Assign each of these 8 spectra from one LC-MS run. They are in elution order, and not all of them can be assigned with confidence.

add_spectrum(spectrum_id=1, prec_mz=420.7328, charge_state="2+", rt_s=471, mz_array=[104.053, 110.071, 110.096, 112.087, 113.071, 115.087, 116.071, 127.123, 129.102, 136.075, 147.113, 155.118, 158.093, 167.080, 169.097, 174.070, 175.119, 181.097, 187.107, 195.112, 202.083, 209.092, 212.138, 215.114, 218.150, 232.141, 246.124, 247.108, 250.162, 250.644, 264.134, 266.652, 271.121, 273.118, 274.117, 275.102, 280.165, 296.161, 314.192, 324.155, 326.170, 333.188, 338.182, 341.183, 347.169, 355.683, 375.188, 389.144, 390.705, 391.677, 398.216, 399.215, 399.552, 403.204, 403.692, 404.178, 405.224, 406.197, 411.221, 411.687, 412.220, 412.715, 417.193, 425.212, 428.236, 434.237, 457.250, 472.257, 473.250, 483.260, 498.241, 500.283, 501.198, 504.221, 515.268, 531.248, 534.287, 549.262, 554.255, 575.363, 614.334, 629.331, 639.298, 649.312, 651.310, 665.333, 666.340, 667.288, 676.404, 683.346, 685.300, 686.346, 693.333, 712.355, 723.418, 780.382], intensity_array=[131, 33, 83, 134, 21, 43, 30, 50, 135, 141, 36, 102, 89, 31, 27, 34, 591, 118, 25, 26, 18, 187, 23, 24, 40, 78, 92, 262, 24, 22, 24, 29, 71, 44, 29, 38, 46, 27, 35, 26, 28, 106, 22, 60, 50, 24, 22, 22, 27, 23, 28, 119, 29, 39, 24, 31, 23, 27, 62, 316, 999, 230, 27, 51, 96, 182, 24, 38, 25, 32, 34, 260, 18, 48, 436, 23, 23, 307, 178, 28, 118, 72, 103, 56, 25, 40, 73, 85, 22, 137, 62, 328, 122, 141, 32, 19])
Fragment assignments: -
Call: no peptide assigned

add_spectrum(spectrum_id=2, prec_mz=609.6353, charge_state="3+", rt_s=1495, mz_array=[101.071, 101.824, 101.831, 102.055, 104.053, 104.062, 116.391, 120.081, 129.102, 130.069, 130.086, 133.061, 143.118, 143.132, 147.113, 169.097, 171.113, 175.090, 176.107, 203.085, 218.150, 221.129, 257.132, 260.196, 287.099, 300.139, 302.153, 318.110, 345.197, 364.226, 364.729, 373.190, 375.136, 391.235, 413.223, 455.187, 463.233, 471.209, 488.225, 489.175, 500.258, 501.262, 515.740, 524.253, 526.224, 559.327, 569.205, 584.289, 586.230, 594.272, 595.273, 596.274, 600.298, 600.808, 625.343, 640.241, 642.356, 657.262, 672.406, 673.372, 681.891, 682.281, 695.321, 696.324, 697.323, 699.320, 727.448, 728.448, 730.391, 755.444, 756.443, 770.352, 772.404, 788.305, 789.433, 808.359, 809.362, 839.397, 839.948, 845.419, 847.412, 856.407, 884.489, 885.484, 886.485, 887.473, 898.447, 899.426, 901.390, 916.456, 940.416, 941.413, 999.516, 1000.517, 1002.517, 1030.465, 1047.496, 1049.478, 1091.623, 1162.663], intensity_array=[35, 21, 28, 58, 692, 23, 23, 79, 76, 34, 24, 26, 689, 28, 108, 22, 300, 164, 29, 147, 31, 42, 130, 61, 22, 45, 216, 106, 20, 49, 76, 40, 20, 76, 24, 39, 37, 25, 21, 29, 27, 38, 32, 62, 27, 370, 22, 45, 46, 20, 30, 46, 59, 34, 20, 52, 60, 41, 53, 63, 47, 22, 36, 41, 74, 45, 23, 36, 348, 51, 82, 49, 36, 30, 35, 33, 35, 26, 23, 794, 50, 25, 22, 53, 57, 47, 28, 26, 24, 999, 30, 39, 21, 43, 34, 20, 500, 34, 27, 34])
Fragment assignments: -
Call: not identified
Seems to contain ions of: GIMADGNPAMLK, charge 2, m/z 609.31; its peaks: y1 147.113, b2 171.113, y2 260.196, b3 302.153, b4 373.190, y3 391.235, y5 559.327, y6 673.372, y7 730.391, y8 845.419, y9 916.456, y10 1047.496

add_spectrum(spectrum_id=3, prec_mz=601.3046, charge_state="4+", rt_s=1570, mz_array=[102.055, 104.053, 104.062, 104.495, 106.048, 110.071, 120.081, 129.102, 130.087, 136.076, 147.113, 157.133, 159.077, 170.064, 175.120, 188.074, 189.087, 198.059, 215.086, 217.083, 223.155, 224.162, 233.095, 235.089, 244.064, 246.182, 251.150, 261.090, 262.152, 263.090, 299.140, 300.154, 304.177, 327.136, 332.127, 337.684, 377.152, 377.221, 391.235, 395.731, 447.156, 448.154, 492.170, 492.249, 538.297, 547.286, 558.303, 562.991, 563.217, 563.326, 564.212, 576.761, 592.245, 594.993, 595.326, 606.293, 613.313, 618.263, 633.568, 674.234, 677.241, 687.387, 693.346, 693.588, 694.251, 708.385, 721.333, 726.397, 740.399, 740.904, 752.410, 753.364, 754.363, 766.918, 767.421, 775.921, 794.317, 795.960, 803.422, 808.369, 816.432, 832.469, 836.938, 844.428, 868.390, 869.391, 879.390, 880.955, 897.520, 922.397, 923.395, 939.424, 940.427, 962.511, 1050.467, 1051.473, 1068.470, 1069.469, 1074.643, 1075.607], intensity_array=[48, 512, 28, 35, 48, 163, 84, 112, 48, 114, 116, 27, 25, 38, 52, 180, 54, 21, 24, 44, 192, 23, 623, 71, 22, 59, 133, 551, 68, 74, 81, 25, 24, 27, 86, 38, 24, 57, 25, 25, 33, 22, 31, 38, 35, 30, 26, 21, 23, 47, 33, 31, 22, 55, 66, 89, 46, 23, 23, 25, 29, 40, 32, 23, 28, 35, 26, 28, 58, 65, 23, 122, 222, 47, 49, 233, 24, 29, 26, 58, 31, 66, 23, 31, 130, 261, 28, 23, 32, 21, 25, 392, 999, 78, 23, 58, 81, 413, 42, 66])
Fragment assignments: -
Call: unknown
Seems to contain ions of: MEADFNDMVK, charge 2, m/z 600.26; its peaks: y1 147.113, y2 246.182, b2 261.090, b3 332.127, y3 377.221, b4 447.156, y4 492.249, y5 606.293, y6 753.364, y7 868.390, y8 939.424, y9 1068.470

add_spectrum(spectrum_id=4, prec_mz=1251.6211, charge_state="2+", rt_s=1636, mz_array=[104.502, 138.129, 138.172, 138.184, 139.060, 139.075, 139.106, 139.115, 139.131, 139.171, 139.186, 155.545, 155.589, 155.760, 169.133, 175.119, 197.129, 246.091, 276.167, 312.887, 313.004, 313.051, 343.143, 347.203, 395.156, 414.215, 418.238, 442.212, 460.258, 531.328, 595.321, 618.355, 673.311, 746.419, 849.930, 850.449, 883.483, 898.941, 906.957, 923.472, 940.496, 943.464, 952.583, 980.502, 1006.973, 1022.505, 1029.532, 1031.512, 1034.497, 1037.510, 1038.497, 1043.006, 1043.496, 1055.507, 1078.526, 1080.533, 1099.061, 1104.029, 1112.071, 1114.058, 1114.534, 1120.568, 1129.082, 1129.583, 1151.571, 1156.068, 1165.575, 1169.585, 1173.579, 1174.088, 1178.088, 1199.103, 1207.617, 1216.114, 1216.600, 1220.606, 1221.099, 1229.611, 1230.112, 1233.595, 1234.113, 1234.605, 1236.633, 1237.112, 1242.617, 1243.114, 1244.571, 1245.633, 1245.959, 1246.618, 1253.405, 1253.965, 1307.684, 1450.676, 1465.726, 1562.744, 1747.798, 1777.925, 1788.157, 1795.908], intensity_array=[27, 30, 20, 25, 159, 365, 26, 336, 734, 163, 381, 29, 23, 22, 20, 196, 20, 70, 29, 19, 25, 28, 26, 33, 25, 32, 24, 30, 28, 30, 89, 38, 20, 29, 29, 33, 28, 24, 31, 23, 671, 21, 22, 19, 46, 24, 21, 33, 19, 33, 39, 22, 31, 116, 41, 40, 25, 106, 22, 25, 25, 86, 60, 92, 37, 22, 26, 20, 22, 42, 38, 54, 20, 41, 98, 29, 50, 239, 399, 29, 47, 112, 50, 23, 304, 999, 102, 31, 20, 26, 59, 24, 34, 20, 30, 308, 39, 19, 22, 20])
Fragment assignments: -
Call: not identified

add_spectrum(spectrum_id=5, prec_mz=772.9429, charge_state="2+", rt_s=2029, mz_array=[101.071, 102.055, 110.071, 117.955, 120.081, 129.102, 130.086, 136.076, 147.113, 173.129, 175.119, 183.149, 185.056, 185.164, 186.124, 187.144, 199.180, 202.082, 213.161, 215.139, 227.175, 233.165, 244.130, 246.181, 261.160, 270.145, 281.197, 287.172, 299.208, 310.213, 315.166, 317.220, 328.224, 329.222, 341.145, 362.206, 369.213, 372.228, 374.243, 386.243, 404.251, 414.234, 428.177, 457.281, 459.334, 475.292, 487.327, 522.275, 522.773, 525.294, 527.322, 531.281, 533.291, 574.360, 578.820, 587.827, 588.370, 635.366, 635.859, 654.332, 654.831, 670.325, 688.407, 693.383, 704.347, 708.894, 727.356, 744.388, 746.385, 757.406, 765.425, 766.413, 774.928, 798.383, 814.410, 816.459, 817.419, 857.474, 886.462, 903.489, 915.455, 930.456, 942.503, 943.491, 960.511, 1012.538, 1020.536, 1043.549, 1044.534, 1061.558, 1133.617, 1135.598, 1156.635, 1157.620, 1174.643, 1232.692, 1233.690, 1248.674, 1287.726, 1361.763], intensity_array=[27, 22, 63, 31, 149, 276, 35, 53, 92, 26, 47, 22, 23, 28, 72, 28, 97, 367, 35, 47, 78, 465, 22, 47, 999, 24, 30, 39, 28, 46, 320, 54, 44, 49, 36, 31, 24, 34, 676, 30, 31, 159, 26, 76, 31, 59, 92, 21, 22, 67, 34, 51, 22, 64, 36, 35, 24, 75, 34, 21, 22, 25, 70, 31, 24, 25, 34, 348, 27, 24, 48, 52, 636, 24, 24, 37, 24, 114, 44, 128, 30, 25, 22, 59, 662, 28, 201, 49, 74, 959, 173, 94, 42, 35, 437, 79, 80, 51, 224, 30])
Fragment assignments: -
Call: none found

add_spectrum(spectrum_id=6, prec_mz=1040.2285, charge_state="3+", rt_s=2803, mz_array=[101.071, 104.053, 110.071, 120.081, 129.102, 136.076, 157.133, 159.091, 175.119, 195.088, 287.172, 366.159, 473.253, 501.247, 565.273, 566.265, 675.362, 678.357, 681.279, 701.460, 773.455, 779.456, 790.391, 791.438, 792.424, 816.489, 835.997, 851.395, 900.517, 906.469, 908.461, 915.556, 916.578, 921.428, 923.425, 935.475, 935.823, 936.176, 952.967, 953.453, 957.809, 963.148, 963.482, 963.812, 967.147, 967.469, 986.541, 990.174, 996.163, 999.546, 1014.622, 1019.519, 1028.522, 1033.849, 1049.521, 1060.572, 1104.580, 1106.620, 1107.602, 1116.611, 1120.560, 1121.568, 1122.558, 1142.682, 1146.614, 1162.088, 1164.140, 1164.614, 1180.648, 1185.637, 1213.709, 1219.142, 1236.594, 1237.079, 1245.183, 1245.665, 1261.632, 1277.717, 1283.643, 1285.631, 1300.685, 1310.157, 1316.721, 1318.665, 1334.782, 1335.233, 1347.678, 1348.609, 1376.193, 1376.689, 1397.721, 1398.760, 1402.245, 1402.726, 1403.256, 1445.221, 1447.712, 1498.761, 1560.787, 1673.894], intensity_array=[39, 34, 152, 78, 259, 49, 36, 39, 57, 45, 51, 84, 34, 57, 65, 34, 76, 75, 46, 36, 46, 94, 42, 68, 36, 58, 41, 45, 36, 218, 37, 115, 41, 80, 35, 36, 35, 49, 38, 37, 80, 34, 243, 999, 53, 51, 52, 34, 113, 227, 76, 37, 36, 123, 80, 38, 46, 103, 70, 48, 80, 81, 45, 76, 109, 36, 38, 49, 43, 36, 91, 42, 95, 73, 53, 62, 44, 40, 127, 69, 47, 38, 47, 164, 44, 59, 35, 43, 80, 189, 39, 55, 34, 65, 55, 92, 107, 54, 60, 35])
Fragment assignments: -
Call: none found
Seems to contain ions of: AIQHDLLDPLSLKLLEGDFPEGTEIVVR, charge 3, m/z 1039.90; its peaks: y1 175.119, b5 565.273, b6 678.357, y7 773.455, b7 791.438, b8 906.469, y9 999.546, b10 1116.611, y10 1146.614, b12 1316.721, y12 1318.665, y13 1447.712, y14 1560.787

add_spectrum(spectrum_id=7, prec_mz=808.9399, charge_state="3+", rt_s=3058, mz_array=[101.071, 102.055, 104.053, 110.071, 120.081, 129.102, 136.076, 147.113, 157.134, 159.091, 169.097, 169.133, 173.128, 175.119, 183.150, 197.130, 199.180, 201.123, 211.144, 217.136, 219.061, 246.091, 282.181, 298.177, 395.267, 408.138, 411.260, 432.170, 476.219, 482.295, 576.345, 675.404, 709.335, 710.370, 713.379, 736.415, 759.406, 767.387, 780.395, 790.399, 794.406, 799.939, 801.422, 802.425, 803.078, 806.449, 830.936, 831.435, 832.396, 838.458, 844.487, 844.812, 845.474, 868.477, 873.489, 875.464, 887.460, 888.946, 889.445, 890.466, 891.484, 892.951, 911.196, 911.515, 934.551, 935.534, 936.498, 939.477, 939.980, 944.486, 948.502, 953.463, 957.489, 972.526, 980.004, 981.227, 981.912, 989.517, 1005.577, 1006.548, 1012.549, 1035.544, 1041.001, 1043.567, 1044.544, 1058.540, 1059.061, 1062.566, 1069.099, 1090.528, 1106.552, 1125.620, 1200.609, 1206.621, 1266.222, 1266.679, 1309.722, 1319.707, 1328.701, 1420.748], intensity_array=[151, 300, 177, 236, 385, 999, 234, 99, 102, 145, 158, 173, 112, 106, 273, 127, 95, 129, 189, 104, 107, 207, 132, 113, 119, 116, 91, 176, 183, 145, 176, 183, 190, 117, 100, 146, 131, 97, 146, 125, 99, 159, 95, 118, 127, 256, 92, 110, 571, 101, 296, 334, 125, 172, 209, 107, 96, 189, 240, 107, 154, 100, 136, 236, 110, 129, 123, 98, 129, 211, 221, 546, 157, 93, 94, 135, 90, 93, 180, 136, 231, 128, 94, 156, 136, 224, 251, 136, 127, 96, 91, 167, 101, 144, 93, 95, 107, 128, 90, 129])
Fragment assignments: -
Call: no confident match

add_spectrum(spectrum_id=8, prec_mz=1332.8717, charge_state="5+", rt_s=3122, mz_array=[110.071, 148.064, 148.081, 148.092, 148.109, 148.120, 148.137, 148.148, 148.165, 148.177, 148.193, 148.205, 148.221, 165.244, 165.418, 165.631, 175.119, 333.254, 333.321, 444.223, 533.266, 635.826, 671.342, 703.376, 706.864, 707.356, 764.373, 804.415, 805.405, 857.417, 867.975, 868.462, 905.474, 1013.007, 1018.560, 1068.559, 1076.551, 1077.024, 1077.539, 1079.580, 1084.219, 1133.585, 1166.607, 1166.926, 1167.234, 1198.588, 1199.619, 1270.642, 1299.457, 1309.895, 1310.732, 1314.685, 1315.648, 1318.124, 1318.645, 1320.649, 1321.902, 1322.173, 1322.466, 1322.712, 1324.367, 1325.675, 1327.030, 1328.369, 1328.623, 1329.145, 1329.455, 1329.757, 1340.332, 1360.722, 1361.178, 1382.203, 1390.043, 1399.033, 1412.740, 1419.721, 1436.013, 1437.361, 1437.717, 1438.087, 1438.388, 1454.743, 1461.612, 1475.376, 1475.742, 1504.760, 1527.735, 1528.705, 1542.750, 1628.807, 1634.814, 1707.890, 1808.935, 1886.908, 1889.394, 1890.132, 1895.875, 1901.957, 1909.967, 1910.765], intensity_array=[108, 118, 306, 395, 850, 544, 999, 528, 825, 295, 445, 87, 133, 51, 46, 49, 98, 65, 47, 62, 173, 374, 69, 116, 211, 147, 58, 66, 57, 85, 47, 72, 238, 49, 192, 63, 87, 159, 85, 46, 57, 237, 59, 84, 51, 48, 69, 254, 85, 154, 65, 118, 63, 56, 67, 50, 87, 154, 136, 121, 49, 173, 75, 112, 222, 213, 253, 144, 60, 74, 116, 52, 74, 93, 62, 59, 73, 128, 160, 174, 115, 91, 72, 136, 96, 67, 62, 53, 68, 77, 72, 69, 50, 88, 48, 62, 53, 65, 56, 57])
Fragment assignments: -
Call: none found

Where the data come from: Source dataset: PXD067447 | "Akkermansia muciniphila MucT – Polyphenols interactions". Biological source: Akkermansia muciniphila ATCC BAA-835. The sample: strain: MucT (ATCC BAA-835); material: cells; medium: basal medium; treatment: vehicle control; time: 21 h. Digestion was done with trypsin. For these measurements the instrument was Orbitrap Exploris 480 and fragmentation was done by HCD.